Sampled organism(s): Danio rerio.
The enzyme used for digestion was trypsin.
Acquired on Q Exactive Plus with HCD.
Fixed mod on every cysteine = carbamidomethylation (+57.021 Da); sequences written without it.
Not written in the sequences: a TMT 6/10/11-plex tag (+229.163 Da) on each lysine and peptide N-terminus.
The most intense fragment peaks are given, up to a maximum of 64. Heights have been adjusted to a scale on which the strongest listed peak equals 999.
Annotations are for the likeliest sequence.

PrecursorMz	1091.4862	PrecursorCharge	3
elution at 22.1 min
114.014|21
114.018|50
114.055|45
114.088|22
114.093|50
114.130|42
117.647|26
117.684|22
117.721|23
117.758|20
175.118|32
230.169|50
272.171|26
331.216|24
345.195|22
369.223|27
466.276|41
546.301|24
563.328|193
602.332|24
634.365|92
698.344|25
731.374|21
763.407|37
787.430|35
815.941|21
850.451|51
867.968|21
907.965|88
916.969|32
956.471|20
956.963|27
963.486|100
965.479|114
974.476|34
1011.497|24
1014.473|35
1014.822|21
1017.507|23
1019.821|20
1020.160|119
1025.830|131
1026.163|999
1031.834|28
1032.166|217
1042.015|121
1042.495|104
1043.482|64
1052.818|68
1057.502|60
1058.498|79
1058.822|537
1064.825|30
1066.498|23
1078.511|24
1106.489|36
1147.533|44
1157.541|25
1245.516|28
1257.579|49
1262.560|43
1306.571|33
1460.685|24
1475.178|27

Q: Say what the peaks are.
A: y1 +R at 175.118, y2 +P at 272.171, y3 +P at 369.223, y4 +P at 466.276, y5 +P at 563.328, y6 +A at 634.365, y7 +E at 763.407, y9 +AE at 963.486, y10 +D at 1078.511, y11 +S[+79.9663] at 1245.516, b1 +T at 331.216, b4 +AAE at 602.332, b5 +E at 731.374, b10++ at 787.430, b11++ +G at 815.941, b14++ +S[+79.9663]DD at 1014.473, y5-NH3 at 546.301, y11-H3PO4 at 1147.533, y12-H3PO4 at 1262.560, b12-H3PO4++ at 850.451, b13-H3PO4++ at 907.965, b14-H3PO4++ at 965.479, b16-H3PO4++ at 1106.489, b20-H3PO4++ at 1306.571, p-H3PO4+++ at 1058.822, tag ion at 230.169

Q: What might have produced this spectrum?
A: TAAEEKAEREGS[+79.9663]DDS[+79.9663]DAEEAPPPPR (confidence 0.99)

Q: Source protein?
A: Tuftelin-interacting protein 11 (tfip11, Q6DI35), residues 88 to 112.

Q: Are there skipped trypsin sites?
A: 2, on the C-terminal side of K6 and R9.

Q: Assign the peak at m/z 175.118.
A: Ion: y1. m/z: 175.118. Corresponds to the last residue (R), charge 1+.